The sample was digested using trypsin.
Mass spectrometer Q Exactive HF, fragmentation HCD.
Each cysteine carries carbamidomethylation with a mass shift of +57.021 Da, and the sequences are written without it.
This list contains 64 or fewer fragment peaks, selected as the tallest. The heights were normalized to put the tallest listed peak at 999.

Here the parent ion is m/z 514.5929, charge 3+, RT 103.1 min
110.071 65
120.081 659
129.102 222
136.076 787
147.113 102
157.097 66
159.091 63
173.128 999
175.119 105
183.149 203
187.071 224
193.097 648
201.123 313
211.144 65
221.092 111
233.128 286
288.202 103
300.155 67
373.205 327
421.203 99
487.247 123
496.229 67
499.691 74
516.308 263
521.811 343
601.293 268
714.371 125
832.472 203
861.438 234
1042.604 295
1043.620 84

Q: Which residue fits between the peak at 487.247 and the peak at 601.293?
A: With a residue mass of 114.043, asparagine (N) matches the gap of 114.046.

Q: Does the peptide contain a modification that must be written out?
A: No, none.

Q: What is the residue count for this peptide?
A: The peptide is 13 residues long.

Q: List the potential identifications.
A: GYLSPYFINNPEK
Confidence in the match: 99%
Next best: none

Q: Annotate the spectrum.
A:
Imm-F: 120.081
y1-H2O+: 129.102
Imm-Y: 136.076
y1+: 147.113
int LS-CO: 173.128
a2+: 193.097
int LS: 201.123
b2+: 221.092
y3+: 373.205
b4+: 421.203
y4+: 487.247
y5+: 601.293
y6+: 714.371
y7+: 861.438

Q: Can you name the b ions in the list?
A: b2 and b4.